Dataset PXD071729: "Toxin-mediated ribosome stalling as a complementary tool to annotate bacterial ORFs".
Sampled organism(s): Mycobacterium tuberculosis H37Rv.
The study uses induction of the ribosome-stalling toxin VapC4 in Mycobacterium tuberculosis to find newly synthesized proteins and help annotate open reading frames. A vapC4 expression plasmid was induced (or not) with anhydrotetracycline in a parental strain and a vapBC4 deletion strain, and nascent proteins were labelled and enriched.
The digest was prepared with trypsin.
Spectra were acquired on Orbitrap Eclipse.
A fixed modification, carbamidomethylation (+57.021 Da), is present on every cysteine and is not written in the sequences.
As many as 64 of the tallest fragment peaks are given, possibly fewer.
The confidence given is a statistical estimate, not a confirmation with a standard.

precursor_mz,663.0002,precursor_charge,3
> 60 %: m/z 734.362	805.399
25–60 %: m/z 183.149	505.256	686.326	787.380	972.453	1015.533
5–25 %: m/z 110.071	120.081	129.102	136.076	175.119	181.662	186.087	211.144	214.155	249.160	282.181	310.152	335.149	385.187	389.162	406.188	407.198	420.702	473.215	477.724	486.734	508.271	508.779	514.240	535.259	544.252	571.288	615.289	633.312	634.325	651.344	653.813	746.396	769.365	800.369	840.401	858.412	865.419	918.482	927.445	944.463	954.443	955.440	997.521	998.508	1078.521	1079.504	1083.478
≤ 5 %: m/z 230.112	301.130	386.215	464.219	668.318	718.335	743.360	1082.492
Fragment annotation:
110.071 → immonium H
136.076 → immonium Y
175.119 → y1+
183.149 → internal-PL-CO
186.087 → internal-AN
211.144 → internal-PL
230.112 → internal-TQ
282.181 → internal-PLA
301.130 → internal-HY
310.152 → b3+
335.149 → y2+
385.187 → b8-H2O++
389.162 → y3-NH3+
406.188 → y3+
420.702 → b9-H2O++
473.215 → b4+
477.724 → b10-H2O++
486.734 → b10++
505.256 → y4+
508.271 → y9++
535.259 → b11++
544.252 → b5+
615.289 → b6+
633.312 → y5+
668.318 → b7-H2O+
686.326 → b7+
734.362 → y6+
769.365 → b8-H2O+
787.380 → b8+
805.399 → y7+
840.401 → b9-H2O+
858.412 → b9+
918.482 → y8+
944.463 → a10+
954.443 → b10-H2O+
972.453 → b10+
997.521 → y9-H2O+
998.508 → y9-NH3+
1015.533 → y9+
Candidate sequences:
- TAHYAAATANPLATQVACR (secure, 99%)
Elemental formula: C84H135N27O27S | Theoretical neutral mass: 1985.9741 Da | Matched intensity: 81% | Bond coverage: 16 of 18 | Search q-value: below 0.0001 | From protein: Probable gamma-glutamyltranspeptidase GgtB (Gamma-glutamyltransferase) (Glutamyl transpeptidase) (ggtB, P71750) | Species: Mycobacterium tuberculosis | Stretches of unproven order: T1-H3